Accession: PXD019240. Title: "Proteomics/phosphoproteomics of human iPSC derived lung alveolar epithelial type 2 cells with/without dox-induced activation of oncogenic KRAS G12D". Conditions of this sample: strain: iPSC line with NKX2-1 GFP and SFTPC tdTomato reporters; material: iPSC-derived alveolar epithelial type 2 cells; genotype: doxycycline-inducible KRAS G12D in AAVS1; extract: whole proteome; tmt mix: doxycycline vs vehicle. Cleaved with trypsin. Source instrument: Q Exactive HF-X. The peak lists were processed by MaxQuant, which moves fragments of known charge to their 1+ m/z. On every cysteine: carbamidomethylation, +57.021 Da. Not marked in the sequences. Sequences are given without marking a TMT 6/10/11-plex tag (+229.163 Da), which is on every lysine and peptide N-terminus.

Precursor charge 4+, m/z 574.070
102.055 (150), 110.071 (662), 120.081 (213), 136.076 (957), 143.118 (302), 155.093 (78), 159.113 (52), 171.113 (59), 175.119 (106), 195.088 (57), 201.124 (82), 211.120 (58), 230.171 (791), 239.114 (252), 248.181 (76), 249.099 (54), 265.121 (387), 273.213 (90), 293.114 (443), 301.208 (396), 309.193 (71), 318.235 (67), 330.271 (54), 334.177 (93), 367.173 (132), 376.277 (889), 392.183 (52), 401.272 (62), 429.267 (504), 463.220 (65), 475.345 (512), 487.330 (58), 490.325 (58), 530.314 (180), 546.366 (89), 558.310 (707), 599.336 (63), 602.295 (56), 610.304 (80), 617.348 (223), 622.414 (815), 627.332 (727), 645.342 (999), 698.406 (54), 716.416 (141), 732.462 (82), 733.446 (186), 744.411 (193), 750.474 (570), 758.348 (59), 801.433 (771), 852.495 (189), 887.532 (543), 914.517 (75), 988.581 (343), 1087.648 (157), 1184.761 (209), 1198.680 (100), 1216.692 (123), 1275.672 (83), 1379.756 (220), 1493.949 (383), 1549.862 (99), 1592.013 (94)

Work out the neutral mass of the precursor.
First m/z − 1.00728, then × 4: 2292.251 Da.

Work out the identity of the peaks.
102.055 imm. E | 110.071 imm. H | 120.081 imm. F | 136.076 imm. Y | 143.118 internal GI-CO | 171.113 internal GI | 201.124 internal VT | 211.120 internal TH-CO | 230.171 whole tag | 239.114 internal TH | 265.121 internal YE-CO | 273.213 a(1) | 293.114 internal YE | 301.208 b(1) | 334.177 internal GIY | 367.173 internal THQ | 376.277 y(1) | 392.183 internal YEV | 401.272 a(2) | 429.267 b(2) | 463.220 internal GIYE | 475.345 y(2) | 530.314 a(3) | 558.310 b(3) | 617.348 a(4) | 622.414 y(3) | 627.332 b(4)-H2O | 645.342 b(4) | 716.416 a(5) | 732.462 y(4)-H2O | 733.446 y(4)-NH3 | 744.411 b(5) | 750.474 y(4) | 801.433 b(6) | 887.532 y(5) | 914.517 b(7) | 988.581 y(6) | 1087.648 y(7) | 1198.680 y(8)-H2O | 1216.692 y(8) | 1379.756 y(9) | 1549.862 y(11)

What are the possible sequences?
AQESVGIYEVTHQFVK [very high, 99%]

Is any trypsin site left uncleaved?
No site was missed.

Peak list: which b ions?
b1, b2, b3, b4, b5, b6 and b7.

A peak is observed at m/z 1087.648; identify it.
The signal at m/z 1087.648 is annotated y(7): the last 7 residues (VTHQFVK), charge 1+.

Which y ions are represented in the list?
y1, y2, y3, y4, y5, y6, y7, y8, y9 and y11.